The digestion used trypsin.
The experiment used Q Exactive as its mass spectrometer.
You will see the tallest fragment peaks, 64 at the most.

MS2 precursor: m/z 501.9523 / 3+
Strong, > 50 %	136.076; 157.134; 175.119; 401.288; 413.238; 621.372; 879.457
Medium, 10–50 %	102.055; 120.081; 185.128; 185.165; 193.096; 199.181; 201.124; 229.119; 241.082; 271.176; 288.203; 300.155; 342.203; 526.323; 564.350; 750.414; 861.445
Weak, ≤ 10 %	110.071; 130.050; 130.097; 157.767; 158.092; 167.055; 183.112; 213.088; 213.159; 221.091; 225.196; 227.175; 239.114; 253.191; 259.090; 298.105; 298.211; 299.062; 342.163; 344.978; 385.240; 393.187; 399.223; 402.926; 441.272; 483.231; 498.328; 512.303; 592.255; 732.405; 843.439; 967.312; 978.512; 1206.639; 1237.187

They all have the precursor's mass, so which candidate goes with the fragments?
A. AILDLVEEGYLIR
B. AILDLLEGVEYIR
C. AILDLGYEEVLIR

Answer: A

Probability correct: 99%
Fragment annotation: imm. E = 102.06 | imm. Y = 136.08 | a(2) = 157.13 | y(1)-NH3 = 158.09 | y(1) = 175.12 | b(2) = 185.13 | internal LV-CO = 185.17 | internal GY-CO = 193.10 | internal IL-CO = 199.18 | internal LD-CO = 201.12 | internal LV = 213.16 | internal GY = 221.09 | internal IL = 227.18 | internal LD = 229.12 | y(2)-NH3 = 271.18 | y(2) = 288.20 | b(3) = 298.21 | internal ILD = 342.20 | y(3) = 401.29 | b(4) = 413.24 | internal LDLV = 441.27 | a(5) = 498.33 | b(5) = 526.32 | y(4) = 564.35 | y(5) = 621.37 | y(6)-H2O = 732.41 | y(6) = 750.41 | y(7)-H2O = 861.45 | y(7) = 879.46 | y(10) = 1206.64